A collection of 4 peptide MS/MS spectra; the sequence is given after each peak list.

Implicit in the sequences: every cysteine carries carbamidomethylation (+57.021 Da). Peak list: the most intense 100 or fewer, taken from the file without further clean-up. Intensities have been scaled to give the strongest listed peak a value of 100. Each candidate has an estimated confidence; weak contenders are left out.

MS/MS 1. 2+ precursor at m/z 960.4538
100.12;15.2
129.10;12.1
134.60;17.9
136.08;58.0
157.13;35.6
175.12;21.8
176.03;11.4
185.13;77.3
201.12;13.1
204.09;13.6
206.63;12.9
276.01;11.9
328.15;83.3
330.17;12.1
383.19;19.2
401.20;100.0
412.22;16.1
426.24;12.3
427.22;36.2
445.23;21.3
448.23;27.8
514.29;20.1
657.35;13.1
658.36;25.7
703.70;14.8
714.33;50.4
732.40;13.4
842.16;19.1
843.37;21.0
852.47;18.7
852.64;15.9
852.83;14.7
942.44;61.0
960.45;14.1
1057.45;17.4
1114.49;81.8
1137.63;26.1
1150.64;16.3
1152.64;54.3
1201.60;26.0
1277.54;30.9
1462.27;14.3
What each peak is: 136.08 imm(Y); 157.13 a2+; 175.12 y1+; 185.13 b2+; 330.17 int ITD; 383.19 b4-H2O+; 401.20 b4+; 448.23 y3+; 514.29 b5+; 714.33 y5+; 843.37 y6+; 942.44 y7+; 1057.45 y8+; 1114.49 y9+; 1277.54 y10+
Shortlist: {"AITDIQYGDVEHEWSR isolated at M+1": "very high"}
Explained intensity: 53%
Bonds covered: 11 of 15

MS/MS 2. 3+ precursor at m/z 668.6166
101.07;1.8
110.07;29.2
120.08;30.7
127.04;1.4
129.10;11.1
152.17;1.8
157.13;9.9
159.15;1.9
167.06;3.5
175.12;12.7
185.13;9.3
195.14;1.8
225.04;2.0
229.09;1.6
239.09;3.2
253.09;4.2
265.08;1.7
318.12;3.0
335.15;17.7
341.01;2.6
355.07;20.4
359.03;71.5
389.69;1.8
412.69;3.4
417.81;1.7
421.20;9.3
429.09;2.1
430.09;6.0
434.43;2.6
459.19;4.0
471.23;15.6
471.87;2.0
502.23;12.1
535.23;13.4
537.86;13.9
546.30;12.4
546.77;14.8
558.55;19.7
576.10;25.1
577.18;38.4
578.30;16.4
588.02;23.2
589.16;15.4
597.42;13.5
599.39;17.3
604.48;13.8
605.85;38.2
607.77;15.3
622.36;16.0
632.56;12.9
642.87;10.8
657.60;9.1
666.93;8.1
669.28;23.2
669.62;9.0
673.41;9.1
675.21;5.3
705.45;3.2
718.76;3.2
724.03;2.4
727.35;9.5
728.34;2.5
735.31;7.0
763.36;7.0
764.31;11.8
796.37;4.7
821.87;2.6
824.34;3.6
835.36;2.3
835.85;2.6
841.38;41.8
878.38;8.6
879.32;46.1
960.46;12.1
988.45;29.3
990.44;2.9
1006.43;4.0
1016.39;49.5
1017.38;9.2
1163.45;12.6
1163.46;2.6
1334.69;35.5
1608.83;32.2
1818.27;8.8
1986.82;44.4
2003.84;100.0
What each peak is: 101.07 imm(Q); 110.07 imm(H); 120.08 imm(F); 175.12 y1+; 318.12 y2-NH3+; 335.15 y2+; 412.69 b8-NH3++; 421.20 b8++; 471.23 b4+; 535.23 y4+; 727.35 b7+; 735.31 b13++; 764.31 y6+; 835.36 b15++; 841.38 b8+; 879.32 y7+; 988.45 b9+; 1016.39 y8+; 1163.46 y9+; 2003.84 parent+
Shortlist: {"RQADAANNFHDNDAECR": "very high"}
Explained intensity: 36%
Bonds covered: 9 of 16

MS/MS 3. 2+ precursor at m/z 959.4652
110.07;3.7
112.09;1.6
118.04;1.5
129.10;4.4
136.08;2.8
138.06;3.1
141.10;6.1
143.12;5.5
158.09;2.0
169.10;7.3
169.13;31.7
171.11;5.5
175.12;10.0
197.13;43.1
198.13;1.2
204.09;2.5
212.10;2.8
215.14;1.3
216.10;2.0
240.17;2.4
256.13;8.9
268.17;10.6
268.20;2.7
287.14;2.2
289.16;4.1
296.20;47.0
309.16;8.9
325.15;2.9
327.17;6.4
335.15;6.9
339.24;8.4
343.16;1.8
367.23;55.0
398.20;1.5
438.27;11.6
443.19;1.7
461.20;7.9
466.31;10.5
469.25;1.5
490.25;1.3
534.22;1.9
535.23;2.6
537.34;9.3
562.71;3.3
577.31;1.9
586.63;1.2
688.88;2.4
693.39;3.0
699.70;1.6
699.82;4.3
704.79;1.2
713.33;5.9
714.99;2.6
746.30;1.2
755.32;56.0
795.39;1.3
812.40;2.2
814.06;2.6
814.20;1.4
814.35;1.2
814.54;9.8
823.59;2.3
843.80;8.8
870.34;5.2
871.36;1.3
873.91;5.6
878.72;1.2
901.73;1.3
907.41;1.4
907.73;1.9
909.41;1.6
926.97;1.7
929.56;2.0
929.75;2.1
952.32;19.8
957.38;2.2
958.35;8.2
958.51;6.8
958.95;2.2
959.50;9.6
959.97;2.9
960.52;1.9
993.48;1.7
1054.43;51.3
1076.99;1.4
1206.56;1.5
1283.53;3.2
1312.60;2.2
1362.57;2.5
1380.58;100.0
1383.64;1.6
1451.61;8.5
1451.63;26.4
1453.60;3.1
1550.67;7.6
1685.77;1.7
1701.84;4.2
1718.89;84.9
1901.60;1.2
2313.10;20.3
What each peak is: 112.09 imm(R-NH3); 136.08 imm(Y); 141.10 int AP-CO; 143.12 a2+; 158.09 y1-NH3+; 169.10 int AP; 169.13 int VP-CO; 171.11 b2+; 175.12 y1+; 197.13 int VP; 198.13 int VP isotope; 240.17 a3+; 268.17 b3+; 296.20 int VPV; 309.16 int PTQ-H2O; 327.17 int PTQ; 335.15 y2+; 339.24 a4+; 367.23 b4+; 398.20 int APTQ; 466.31 b5+; 535.23 y4+; 537.34 b6+; 755.32 y6+; 870.34 y7+; 873.91 y16++; 957.38 y8+; 1054.43 y9+; 1283.53 y11+; 1362.57 y12-H2O+; 1380.58 y12+; 1451.63 y13+; 1550.67 y14+
Shortlist: {"AVPVVAPTQPSN[+0.9840]GYAECR isolated at M+1": "high"}
Explained intensity: 63%
Bonds covered: 13 of 17

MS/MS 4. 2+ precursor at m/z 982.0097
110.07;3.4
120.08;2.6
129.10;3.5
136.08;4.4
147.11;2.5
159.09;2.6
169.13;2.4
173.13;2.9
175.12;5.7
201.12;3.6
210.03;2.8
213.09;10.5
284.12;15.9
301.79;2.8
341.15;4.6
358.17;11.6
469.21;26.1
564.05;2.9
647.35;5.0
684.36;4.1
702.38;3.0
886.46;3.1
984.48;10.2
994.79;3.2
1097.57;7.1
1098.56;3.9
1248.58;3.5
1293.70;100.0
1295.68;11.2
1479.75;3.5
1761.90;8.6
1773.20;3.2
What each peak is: 120.08 imm(F); 173.13 a2+; 175.12 y1+; 201.12 b2+; 213.09 int PD; 284.12 int PDA; 341.15 int PDAG; 469.21 int PDAGQ; 647.35 y11++; 684.36 y5+; 702.38 y12-H2O++; 984.48 y8+; 1097.57 y9+; 1293.70 y11+; 1761.90 y16+
Shortlist: {"SLPDAGQPVLNSVFFSQR isolated at M+1": "high"}
Explained intensity: 75%
Bonds covered: 6 of 17

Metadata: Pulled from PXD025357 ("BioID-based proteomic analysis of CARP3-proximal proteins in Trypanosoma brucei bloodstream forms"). The sample was obtained from Trypanosoma brucei. The study asks which proteins lie close to the flagellar tip protein CARP3, which is needed for social motility and tsetse fly salivary gland colonization in Trypanosoma brucei. Digestion protease: trypsin. Data were collected on Q Exactive. Fragment peaks have been charge-reduced to 1+ wherever their charge could be determined.